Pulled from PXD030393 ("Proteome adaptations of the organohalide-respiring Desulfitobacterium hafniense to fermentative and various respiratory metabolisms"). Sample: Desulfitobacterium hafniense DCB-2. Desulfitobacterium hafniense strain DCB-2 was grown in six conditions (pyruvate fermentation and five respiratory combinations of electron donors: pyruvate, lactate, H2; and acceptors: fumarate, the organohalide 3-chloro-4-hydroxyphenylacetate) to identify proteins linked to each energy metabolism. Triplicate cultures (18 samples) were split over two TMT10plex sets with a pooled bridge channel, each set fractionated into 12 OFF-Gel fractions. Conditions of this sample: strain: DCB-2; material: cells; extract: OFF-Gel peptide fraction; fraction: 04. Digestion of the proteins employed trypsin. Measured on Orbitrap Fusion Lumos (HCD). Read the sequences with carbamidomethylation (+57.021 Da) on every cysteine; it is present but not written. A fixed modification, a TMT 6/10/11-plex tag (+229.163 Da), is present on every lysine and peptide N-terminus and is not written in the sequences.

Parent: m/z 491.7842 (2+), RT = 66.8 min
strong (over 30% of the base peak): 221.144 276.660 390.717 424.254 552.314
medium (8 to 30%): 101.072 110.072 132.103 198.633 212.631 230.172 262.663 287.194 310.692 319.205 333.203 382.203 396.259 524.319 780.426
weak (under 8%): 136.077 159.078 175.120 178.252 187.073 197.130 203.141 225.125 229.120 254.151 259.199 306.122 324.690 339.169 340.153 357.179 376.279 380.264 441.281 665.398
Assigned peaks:
132.10 → y1+
203.14 → y2+
287.19 → b1+
424.25 → b2+
552.31 → b3+
665.40 → b4+
333.20 → b4++
780.43 → b5+
390.72 → b5++
324.69 → b4-NH3++
382.20 → b5-NH3++
259.20 → a1+
396.26 → a2+
524.32 → a3+
159.08 → int(DA-CO)
187.07 → int(DA)
229.12 → int(LD)
357.18 → int(QLD)
101.07 → immonium Q
110.07 → immonium H
230.17 → cleaved tag
Hits: {"GHQLDAL": "confident, 99%"}
Chemical formula: C40[13C]4H72N11[15N]O13 | Calculated monoisotopic mass: 981.5446 Da | Matched intensity: 58% | Observed mass: 981.554 Da | Termini: one end was not made by the enzyme | Order taken from the database: none